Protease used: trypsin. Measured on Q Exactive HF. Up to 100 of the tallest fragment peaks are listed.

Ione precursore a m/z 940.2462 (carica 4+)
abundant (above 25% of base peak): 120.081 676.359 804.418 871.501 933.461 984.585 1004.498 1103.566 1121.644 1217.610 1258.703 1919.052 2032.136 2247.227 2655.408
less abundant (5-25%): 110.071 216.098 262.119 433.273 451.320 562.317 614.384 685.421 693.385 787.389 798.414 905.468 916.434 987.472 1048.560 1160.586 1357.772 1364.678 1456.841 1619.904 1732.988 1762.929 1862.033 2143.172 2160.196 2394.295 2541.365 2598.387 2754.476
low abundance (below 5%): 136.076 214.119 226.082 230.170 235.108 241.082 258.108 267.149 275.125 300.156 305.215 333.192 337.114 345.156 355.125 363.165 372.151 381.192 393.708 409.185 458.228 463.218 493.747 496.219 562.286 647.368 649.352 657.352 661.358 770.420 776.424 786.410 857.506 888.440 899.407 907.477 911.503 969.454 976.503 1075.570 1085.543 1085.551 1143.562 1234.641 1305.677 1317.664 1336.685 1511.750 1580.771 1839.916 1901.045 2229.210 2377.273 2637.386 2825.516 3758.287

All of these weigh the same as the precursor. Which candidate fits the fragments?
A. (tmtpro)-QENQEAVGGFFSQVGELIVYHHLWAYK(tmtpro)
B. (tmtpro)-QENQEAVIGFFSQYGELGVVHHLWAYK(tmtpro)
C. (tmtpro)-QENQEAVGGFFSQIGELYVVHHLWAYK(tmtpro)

Candidate C. Tally of matched b and y ions: 27 for A, 19 for B and 34 for C.

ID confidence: firm
Annotation: {"imm H": 110.071, "imm F": 120.081, "imm Y": 136.076, "VGG internal": 214.119, "SQ internal": 216.098, "FS internal": 235.108, "QE internal": 258.108, "GGF internal": 262.119, "HH internal": 275.125, "EAV internal": 300.156, "intact tag": 305.215, "FSQ-H2O internal": 345.156, "FSQ internal": 363.165, "ENQ internal": 372.151, "GGFF internal": 409.185, "b1": 433.273, "y1": 451.320, "GELY internal": 463.218, "b2": 562.317, "y2": 614.384, "b3": 676.359, "y3": 685.421, "a4": 776.424, "b4-H2O": 786.410, "b4-NH3": 787.389, "b4": 804.418, "y4": 871.501, "a5": 905.468, "b5-NH3": 916.434, "b5": 933.461, "a6": 976.503, "y5": 984.585, "b6-NH3": 987.472, "b6": 1004.498, "a7": 1075.570, "b7-H2O": 1085.551, "b7": 1103.566, "y6": 1121.644, "b8-NH3": 1143.562, "b8": 1160.586, "b9": 1217.610, "y7": 1258.703, "a10": 1336.685, "y8": 1357.772, "b10": 1364.678, "y9": 1456.841, "b11": 1511.750, "b12-H2O": 1580.771, "y10": 1619.904, "y11": 1732.988, "b14": 1839.916, "y12": 1862.033, "y13-H2O": 1901.045, "y13": 1919.052, "y14": 2032.136, "y15-NH3": 2143.172, "y15": 2160.196, "y16-H2O": 2229.210, "y16": 2247.227, "y17-NH3": 2377.273, "y17": 2394.295, "y18": 2541.365, "y19": 2598.387, "y20-H2O": 2637.386, "y20": 2655.408, "y21": 2754.476, "y22": 2825.516}